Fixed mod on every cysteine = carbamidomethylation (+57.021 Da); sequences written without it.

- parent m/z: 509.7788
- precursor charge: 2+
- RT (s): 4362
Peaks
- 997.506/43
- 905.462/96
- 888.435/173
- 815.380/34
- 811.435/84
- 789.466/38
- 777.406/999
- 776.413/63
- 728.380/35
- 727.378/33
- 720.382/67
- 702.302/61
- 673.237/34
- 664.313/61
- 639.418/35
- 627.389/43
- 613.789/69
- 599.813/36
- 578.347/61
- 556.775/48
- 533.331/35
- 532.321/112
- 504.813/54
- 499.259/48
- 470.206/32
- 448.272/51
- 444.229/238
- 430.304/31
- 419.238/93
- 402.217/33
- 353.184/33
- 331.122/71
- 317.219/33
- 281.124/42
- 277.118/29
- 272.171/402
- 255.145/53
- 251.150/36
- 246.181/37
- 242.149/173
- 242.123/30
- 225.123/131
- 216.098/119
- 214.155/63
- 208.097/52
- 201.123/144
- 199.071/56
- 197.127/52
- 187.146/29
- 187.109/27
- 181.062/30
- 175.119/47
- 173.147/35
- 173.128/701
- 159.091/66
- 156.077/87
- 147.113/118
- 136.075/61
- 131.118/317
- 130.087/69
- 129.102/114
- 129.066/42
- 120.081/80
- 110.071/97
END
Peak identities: 175.119 (y1); 272.171 (y2); 419.238 (y3); 532.321 (y4); 720.382 (y6); 777.406 (y7); 905.462 (y8); 242.149 (b2); 255.145 (y2-NH3); 888.435 (y8-NH3); 225.123 (b2-NH3); 470.206 (b5-NH3); 214.155 (a2); 120.081 (Imm-F)
Assignment: LQGGMLFPR
Confidence: 0.99
Chemical formula: C46H75N13O11S; Calculated monoisotopic mass: 1017.5430 Da; Precursor mass error: +0.1 ppm; Share of listed intensity explained: 40%; Bonds covered: 7 of 8; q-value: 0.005; Order not shown by the fragments: G4-M5

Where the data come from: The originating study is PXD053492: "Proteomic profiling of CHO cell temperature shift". The specimen is from Cricetulus griseus. Cells were lysed in RIPA buffer with sonication, then digested with trypsin by semi-automated SP3. Peptides were separated by nano C18 reversed-phase LC with a 150 min gradient and analysed by Orbitrap DDA (top 20 HCD) in positive mode. Sample conditions: strain: CHO-K1 (monoclonal antibody producing); material: cells; medium: SFM-II; treatment: 37 °C (no shift). Protease for the digest: trypsin. These are HCD spectra acquired on Orbitrap Eclipse.